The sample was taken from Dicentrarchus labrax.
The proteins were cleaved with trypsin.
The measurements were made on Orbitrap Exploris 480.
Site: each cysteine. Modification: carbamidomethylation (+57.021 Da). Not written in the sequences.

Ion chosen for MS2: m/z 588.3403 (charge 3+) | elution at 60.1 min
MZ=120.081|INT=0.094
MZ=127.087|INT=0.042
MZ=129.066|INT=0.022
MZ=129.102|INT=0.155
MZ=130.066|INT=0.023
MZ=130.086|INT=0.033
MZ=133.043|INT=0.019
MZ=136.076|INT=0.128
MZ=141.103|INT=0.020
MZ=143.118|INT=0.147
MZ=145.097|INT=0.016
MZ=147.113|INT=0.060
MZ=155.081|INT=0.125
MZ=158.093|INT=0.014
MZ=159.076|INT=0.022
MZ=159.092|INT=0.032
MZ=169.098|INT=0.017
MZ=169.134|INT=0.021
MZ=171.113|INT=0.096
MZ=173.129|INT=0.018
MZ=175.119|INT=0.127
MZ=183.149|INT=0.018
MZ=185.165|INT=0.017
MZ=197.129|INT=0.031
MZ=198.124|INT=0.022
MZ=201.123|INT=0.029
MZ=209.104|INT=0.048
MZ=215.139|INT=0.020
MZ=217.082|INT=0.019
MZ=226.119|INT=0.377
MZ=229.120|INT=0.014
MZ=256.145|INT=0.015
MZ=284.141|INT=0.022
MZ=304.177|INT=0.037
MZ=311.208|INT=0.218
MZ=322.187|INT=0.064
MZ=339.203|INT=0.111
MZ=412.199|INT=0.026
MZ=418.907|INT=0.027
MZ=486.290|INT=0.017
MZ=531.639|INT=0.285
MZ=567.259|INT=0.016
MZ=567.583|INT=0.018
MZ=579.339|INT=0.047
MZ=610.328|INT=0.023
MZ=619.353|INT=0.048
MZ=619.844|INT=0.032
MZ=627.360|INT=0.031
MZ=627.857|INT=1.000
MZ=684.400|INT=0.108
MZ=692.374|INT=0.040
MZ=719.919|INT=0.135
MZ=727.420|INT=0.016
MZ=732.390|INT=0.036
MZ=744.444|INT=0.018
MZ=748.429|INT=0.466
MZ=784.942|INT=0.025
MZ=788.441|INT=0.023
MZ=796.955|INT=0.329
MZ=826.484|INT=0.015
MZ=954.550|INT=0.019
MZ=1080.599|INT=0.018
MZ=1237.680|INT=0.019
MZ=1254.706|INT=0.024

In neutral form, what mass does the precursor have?
With 1.00728 as the proton mass, (m/z − 1.00728) × 3 = 1761.999 Da.

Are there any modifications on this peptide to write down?
Negative.

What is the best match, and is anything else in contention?
  VAPGAIPWQVSVQVRR (very strong, 99%)

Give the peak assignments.
y1: 175.12
y6: 744.44
y8^2: 486.29
y10: 1254.71
y10^2: 627.86
y11^2: 684.40
y12^2: 719.92
y13^2: 748.43
y14^2: 796.96
y14^3: 531.64
b2: 171.11
y1-NH3: 158.09
y6-NH3: 727.42
y7-NH3: 826.48
y8-NH3: 954.55
y10-NH3: 1237.68
y14-NH3^2: 788.44
a2: 143.12
internal PG-CO: 127.09
internal GA: 129.07
internal AP-CO: 141.10
internal PG: 155.08
internal AP: 169.10
internal APG: 226.12
internal PW-CO: 256.15
internal PW: 284.14
internal PGAI: 339.20
internal PWQ: 412.20
imm. W: 159.09